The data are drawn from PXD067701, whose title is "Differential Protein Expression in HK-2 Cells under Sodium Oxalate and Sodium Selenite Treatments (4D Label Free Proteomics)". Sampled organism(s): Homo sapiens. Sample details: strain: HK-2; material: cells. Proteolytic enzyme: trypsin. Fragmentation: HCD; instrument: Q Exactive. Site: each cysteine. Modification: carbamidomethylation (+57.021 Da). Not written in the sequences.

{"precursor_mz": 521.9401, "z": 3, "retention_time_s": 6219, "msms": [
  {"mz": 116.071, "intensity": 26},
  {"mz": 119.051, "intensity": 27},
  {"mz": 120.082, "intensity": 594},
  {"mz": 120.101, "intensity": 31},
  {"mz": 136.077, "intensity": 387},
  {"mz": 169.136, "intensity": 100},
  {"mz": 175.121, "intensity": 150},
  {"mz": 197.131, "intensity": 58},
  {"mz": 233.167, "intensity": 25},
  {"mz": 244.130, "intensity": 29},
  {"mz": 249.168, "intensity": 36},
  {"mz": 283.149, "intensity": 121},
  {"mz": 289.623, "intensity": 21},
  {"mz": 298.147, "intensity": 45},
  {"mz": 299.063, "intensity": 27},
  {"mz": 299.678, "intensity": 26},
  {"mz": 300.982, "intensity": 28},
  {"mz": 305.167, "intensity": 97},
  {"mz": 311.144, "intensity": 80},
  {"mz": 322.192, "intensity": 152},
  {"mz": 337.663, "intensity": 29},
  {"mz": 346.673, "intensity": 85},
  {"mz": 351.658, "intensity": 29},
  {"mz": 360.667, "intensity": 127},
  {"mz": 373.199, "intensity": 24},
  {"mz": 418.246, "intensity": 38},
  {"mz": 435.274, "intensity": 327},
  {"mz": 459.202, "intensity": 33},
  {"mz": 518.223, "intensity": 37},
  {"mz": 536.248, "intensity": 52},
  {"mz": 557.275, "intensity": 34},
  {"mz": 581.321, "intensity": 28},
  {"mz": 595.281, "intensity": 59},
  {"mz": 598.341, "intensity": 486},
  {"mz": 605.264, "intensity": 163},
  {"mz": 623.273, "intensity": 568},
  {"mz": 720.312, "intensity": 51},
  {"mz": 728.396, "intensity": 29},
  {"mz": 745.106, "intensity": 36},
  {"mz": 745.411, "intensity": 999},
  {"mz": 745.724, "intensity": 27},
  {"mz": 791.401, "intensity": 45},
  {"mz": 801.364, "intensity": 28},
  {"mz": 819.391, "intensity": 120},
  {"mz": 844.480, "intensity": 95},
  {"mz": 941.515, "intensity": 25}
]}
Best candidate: DKESYPVFYLFR
Reliability: 98%
Modifications: none
Calculated monoisotopic mass: 1562.7769 Da
Precursor error: +13.8 ppm
Intensity explained: 88%
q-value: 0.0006
Measured neutral mass: 1562.798 Da
Specificity: one end was not made by the enzyme
Order not shown by the fragments: D1-K2, E3-Y5
Fragment assignments: 175.121 y1+; 322.192 y2+; 435.274 y3+; 598.341 y4+; 299.678 y4++; 745.411 y5+; 844.480 y6+; 941.515 y7+; 244.130 b2+; 623.273 b5+; 720.312 b6+; 360.667 b6++; 819.391 b7+; 305.167 y2-NH3+; 418.246 y3-NH3+; 581.321 y4-NH3+; 728.396 y5-NH3+; 605.264 b5-H2O+; 351.658 b6-H2O++; 595.281 a5+; 791.401 a7+; 169.136 int. PV-CO; 197.131 int. PV; 283.149 int. FY-CO; 311.144 int. FY; 120.082 imm F; 136.077 imm Y